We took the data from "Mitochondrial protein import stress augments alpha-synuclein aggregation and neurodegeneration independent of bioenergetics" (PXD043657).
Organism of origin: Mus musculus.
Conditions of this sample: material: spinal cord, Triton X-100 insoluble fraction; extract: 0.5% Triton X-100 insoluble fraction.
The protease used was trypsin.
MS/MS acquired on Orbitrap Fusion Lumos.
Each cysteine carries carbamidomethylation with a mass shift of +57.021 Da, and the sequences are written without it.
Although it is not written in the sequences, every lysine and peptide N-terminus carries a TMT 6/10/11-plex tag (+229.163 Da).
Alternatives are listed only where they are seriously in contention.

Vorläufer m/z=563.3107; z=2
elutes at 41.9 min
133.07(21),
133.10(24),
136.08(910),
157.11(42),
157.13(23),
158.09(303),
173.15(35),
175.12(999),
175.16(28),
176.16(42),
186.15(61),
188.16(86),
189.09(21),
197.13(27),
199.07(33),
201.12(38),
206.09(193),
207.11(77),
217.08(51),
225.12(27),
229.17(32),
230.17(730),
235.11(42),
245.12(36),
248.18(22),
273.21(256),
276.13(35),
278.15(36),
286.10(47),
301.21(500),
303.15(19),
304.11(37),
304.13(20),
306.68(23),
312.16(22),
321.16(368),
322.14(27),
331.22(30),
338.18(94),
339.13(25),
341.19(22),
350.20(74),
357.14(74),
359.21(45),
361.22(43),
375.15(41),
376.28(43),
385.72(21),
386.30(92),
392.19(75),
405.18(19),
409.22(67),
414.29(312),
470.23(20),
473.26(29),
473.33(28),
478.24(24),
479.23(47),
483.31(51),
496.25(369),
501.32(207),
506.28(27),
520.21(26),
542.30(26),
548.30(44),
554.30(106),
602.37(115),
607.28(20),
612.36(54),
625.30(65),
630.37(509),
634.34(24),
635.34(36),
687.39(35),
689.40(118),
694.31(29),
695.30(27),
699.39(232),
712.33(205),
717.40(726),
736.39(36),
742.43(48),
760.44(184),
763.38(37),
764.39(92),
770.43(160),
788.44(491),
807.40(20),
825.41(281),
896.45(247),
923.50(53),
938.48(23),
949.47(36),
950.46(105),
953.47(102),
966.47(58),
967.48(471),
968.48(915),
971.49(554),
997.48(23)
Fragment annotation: [(175.12, "y1 +R"), (338.18, "y2 +Y"), (409.22, "y3 +A"), (496.25, "y4 +S"), (625.30, "y5 +E"), (712.33, "y6 +S"), (825.41, "y7 +L"), (301.21, "b1 +A"), (414.29, "b2 +L"), (501.32, "b3 +S"), (630.37, "b4 +E"), (717.40, "b5 +S"), (788.44, "b6 +A"), (157.11, "y1-H2O"), (158.09, "y1-NH3"), (321.16, "y2-NH3"), (392.19, "y3-NH3"), (478.24, "y4-H2O"), (479.23, "y4-NH3"), (607.28, "y5-H2O"), (694.31, "y6-H2O"), (695.30, "y6-NH3"), (807.40, "y7-H2O"), (483.31, "b3-H2O"), (612.36, "b4-H2O"), (699.39, "b5-H2O"), (770.43, "b6-H2O"), (273.21, "a1"), (386.30, "a2"), (473.33, "a3"), (602.37, "a4"), (689.40, "a5"), (760.44, "a6"), (554.30, "precursor-H2O 2+"), (189.09, "internal SE-CO"), (199.07, "internal SE-H2O"), (201.12, "internal LS"), (207.11, "internal AY-CO"), (217.08, "internal SE"), (235.11, "internal AY"), (286.10, "internal SES-H2O"), (304.11, "internal SES"), (304.13, "internal SAY-H2O"), (322.14, "internal SAY"), (375.15, "internal SESA"), (136.08, "imm. Y"), (230.17, "tag ion")]
ID: ALSESAYR - 70%
Precursor neutral mass: 1124.607 Da